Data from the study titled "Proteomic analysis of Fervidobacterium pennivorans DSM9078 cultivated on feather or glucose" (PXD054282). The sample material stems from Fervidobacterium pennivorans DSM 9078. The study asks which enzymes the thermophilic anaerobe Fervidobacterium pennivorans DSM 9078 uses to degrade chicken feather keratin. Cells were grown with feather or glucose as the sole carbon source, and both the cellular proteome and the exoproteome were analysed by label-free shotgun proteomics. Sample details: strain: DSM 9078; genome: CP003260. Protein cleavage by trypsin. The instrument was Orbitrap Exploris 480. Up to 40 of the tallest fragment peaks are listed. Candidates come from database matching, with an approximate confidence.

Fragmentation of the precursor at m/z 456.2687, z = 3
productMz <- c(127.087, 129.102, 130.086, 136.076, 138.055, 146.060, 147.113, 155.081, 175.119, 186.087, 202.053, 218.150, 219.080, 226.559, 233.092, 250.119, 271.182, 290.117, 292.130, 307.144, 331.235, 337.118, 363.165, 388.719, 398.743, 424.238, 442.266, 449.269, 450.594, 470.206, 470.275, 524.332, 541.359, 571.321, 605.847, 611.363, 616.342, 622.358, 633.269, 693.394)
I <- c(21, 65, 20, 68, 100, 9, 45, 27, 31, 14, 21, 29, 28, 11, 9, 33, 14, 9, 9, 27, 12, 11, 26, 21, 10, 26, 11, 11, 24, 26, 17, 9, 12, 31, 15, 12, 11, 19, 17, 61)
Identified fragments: y(1) (175.119) | y(4)^2 (271.182) | y(7)^2 (398.743) | y(8)^2 (449.269) | precursor-17^3 (450.594) | b(4) (470.275) | y(4)-17 (524.332) | y(4) (541.359) | b(5) (571.321) | y(11)^2 (605.847) | y(5)-17 (611.363)
ID: RALETPASPIRR (fairly high, 90%)
Formula: C58H103N21O17
Monoisotopic mass: 1365.7841 Da
Precursor error: +0.1 ppm
Intensity explained: 19%
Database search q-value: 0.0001
Source protein: Aminotransferase (Ferpe_1560, H9UDN4)
Organism: Fervidobacterium pennivorans
Measured neutral mass: 1365.784 Da
Order not fixed by the main ion series: A2-E4, P6-S8, P9-R11
Apparently also in the isolation window: AM(ox)AYQIAK, 2+, precursor 456.24. Ions: y(1) (147.113) | y(2) (218.150) | b(2) (219.080) | b(3) (290.117) | y(3) (331.235) | y(5) (622.358) | y(6) (693.394)